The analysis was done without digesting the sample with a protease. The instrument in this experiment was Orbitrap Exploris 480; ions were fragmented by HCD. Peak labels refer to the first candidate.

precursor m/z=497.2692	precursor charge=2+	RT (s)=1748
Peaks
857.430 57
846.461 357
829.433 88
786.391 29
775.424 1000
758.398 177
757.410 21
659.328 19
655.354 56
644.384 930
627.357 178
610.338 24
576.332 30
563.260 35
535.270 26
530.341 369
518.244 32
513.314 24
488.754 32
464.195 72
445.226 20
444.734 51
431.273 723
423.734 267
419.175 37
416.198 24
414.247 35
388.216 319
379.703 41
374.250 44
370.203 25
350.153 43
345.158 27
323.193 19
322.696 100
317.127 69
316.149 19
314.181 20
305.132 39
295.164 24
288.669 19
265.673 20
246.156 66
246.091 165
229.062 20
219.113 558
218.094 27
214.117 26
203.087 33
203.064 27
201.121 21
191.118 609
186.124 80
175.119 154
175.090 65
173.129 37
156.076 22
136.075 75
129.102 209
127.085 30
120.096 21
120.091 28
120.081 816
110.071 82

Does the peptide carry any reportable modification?
None.

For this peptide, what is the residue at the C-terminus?
Arginine (R).

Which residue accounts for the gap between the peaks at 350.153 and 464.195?
Difference 114.042, in line with asparagine (N) (residue mass 114.043).

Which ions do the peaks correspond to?
F immonium at 120.081 | internal-AM-CO at 175.090 | y1 at 175.119 | internal-GK at 186.124 | a2 at 191.118 | internal-AM at 203.087 | internal-NV at 214.117 | internal-MN-CO at 218.094 | b2 at 219.113 | internal-MN at 246.091 | y2 at 246.156 | y5++ at 265.673 | y6-NH3++ at 314.181 | internal-AMN at 317.127 | y6++ at 322.696 | internal-MNV at 345.158 | b3 at 350.153 | y3 at 374.250 | y7-NH3++ at 379.703 | y7++ at 388.216 | y4-NH3 at 414.247 | internal-AMNV at 416.198 | y8++ at 423.734 | y4 at 431.273 | b4 at 464.195 | prec-NH3++ at 488.754 | y5-NH3 at 513.314 | y5 at 530.341 | a5 at 535.270 | b5 at 563.260 | y6-NH3 at 627.357 | y6 at 644.384 | y7-NH3 at 758.398 | y7 at 775.424 | y8-NH3 at 829.433 | y8 at 846.461

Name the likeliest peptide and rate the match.
FAMNVGKAR
Assignment confidence: 99%

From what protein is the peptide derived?
Pyruvate kinase PKM (PKM, P14618, Homo sapiens), residues 492 to 500.

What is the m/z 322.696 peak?
m/z 322.696 is assigned as y6++, that is, the last 6 residues (NVGKAR), charge 2+.